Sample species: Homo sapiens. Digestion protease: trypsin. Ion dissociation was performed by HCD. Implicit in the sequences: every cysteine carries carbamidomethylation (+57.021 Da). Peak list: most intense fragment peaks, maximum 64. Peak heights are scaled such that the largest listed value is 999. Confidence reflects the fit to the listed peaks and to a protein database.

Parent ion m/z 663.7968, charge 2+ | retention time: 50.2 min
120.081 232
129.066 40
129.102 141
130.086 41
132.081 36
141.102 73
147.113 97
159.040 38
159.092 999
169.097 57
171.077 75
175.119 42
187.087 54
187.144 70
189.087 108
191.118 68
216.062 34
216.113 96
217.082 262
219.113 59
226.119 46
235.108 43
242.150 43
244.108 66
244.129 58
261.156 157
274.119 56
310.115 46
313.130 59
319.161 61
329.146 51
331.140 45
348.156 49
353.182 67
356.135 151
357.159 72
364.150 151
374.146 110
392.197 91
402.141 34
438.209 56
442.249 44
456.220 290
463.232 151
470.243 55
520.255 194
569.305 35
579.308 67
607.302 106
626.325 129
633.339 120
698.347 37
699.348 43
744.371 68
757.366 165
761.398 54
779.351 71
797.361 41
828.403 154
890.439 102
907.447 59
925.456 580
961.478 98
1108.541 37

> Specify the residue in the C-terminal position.
The residue is lysine (K).

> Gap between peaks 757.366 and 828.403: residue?
For a gap of 71.037, the match is alanine (A), with residue mass 71.037.

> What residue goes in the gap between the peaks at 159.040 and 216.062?
The match is glycine (G): gap 57.022, residue mass 57.021.

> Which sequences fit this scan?
[Carbamyl]-DGWPAMGIHGDK
Confidence: 0.99

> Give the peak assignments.
147.113: y1, 319.161: y3, 456.220: y4, 569.305: y5, 626.325: y6, 757.366: y7, 828.403: y8, 925.456: y9, 463.232: y9^2, 159.040: b1, 216.062: b2, 402.141: b3, 129.102: y1-H2O, 130.086: y1-NH3, 244.129: y2-H2O, 438.209: y4-H2O, 907.447: y9-H2O, 374.146: a3, 141.102: int PA-CO, 169.097: int PA, 216.113: int GW-CO, 244.108: int GW, 310.115: int HGD, 357.159: int PAMG, 470.243: int PAMGI, 607.302: int PAMGIH, 159.092: imm W

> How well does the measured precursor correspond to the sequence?
The computed m/z is 663.7984; the error is therefore -2.4 ppm.

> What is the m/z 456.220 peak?
The signal at m/z 456.220 is annotated y4: the last 4 residues (HGDK), charge 1+.

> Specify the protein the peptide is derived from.
Probable ATP-dependent RNA helicase DDX5 (DDX5, P17844), residues 364 to 375.

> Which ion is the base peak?
What appears at m/z 159.092 is imm W, namely the immonium ion of tryptophan.